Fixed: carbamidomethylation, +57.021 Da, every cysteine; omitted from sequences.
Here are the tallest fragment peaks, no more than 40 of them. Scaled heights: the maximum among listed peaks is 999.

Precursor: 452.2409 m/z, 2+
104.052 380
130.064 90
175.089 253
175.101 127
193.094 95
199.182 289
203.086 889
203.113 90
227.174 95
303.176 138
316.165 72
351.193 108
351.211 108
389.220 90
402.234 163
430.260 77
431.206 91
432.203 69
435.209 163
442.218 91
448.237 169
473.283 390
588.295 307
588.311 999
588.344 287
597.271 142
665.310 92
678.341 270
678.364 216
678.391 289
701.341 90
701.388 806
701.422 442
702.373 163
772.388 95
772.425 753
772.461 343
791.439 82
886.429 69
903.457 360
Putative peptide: MAIDAVQR
Probability correct: 99%
Calculated monoisotopic mass: 902.4644 Da
Error: +3.2 ppm
Intensity explained: 49%
Source protein: Dynein light chain (T265_11957, A0A074YX23)
Residues: 24-31
Taxon: Opisthorchis viverrini
Measured neutral mass: 902.467 Da
Stretches of unproven order: A5-V6, Q7-R8
Fragment assignments:
y2 303.176
y4 473.283
y5 588.311
y6 701.388
y6²⁺ 351.193
y7 772.425
b2 203.086
b3 316.165
a2 175.089
imm. M 104.052

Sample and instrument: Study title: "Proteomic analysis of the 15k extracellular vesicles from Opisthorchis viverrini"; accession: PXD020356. Derived from Opisthorchis viverrini. 15k EVs trypsin-shaved for surface peptides; sonicated to release cargo; pellet solubilised in Triton X-100/SDS for membrane proteins; SDS-PAGE in-gel digestion; Zip-Tip desalting; nanoLC C18 3-40% acetonitrile gradient; TripleTOF 6600 positive-mode IDA. Experimental condition: material: extracellular vesicles pelleting at 15,000 g (microvesicles); extract: EV cargo (luminal) proteins. Digest: trypsin. Mass spectrometer: TripleTOF 6600.